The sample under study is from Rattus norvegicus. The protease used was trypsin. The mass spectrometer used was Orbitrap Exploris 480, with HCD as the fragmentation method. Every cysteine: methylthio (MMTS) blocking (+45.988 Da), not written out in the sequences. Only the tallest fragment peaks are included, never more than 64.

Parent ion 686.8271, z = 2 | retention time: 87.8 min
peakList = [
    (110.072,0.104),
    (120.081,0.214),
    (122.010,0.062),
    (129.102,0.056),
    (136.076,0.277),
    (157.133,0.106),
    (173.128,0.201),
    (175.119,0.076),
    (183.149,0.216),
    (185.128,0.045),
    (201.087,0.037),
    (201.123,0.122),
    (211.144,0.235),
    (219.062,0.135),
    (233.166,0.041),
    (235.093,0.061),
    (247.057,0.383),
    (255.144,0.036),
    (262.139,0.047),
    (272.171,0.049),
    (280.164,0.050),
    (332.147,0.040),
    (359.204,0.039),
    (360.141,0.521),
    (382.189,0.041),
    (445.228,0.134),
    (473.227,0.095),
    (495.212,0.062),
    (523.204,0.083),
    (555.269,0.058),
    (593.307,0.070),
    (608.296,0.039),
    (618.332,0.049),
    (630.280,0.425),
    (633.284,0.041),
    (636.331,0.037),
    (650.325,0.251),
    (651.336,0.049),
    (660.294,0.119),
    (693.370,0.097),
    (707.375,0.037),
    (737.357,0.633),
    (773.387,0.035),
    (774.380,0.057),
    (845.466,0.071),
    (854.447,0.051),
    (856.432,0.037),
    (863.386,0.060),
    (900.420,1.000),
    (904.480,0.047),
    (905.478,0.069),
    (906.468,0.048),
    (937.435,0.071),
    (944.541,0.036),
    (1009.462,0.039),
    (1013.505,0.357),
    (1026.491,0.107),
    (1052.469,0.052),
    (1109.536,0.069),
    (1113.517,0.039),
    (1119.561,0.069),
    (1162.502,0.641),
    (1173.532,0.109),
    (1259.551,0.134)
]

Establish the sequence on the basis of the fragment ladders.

Neutral precursor mass: 1371.640 Da, from m/z 686.8271 at charge 2+.

From the C-terminus, the y series, with water plus one proton (19.018) as its origin:
y1 175.119: +156.101 = R
y2 272.171: +97.052 = P
y3 359.204: +87.033 = S
y5 593.307: +234.103 = perhaps A + Y, or F + S, or H + P (order unknown)
y6 650.325: +57.018 = G
y7 737.357: +87.032 = S
y8 900.420: +163.063 = Y
y9 1013.505: +113.085 = L/I
y10 1162.502: +148.997 = C(+45.99)
y11 1259.551: +97.049 = P
End of the y ladder to MH+: 113.10 = L/I

b series read N-terminus first; origin at a proton (1.007):
b2 211.144: +210.137 = perhaps L/I + P (order unknown)
b3 360.141: +148.997 = C(+45.99)
b4 473.227: +113.086 = L/I

Result: LPCLYSG[gap 234.103]SPR, incomplete where a mass is shown. Mass does not tell L from I, so L stands for either.

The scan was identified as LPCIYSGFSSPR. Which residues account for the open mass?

- FS: calculated 234.100, observed 234.103
The peptide's calculated mass is 1371.632 Da.

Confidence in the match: 99%
Ion assignments:
y(8): 900.420
y(10): 1162.502
y(7): 737.357
b(3): 360.141
y(11)(2+): 630.280
internal-PC: 247.057
y(9): 1013.505
Imm-Y: 136.076
y(6): 650.325
b(2): 211.144
a(2): 183.149
Imm-F: 120.081
internal-PC-CO: 219.062
a(4): 445.228
y(11): 1259.551
b(4): 473.227
internal-PCIY: 523.204
y(1): 175.119
y(5): 593.307
y(2): 272.171
a(3): 332.147
y(3): 359.204
y(2)-NH3: 255.144